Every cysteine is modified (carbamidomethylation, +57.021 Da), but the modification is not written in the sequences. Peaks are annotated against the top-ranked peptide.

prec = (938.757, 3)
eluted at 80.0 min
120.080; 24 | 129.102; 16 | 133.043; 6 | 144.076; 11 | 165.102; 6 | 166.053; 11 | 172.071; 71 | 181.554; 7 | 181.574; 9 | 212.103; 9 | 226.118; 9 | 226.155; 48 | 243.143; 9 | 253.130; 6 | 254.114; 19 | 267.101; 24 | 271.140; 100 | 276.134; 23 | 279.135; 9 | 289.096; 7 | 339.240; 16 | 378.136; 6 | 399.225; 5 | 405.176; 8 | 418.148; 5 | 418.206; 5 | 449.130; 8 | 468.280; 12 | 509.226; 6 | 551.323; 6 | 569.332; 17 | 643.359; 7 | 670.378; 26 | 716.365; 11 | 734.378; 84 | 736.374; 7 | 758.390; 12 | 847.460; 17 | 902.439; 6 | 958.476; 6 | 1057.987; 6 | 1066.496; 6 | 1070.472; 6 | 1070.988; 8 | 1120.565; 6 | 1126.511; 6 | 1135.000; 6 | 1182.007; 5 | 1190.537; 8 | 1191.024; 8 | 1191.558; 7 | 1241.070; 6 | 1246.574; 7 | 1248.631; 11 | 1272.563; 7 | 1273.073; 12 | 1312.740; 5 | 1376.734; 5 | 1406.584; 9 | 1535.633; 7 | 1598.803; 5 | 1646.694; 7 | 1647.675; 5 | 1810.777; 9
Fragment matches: 271.14 is b3, 734.38 is y6, 172.07 is b2, 226.16 is internal PK, 670.38 is y6-CH4SO, 120.08 is immonium F, 267.10 is y2, 276.13 is internal FQ, 254.11 is b3-NH3, 569.33 is internal PKIET, 847.46 is y7, 339.24 is internal LPK, 1273.07 is y21^2 isotope, 468.28 is internal PKIE, 166.05 is y1, 144.08 is a2, 716.37 is y6-H2O, 1248.63 is y11, 243.14 is a3, 405.18 is internal FQE, 289.10 is internal CQ, 1272.56 is y21^2, 509.23 is y4, 1120.57 is y9, 1070.47 is y18^2, 1135.00 is y19^2, 133.04 is immonium C(cam), 378.14 is y3-H2O, 253.13 is b3-H2O, 1376.73 is y12, 418.21 is b4
Call: NGVFQECCQAEDKGACLLPKIETM[+15.9949] (99%)
Modified residues: oxidation on M24
Theoretical neutral mass: 2813.2493 Da
Intensity explained: 72%
Backbone bonds with an ion: 13 of 23
Termini: one end was not made by the enzyme
Order taken from the database: N1-G2, C7-D12, G14-A15, C16-L17, P19-K20, I21-E22

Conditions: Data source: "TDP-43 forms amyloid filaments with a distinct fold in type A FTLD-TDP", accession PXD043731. The analysed material came from Homo sapiens. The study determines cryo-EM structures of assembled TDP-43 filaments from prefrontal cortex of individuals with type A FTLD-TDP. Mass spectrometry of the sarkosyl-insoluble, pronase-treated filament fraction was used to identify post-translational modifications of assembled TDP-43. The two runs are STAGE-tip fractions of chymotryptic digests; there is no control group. Proteins were digested with chymotrypsin. Setup: Orbitrap Eclipse, HCD.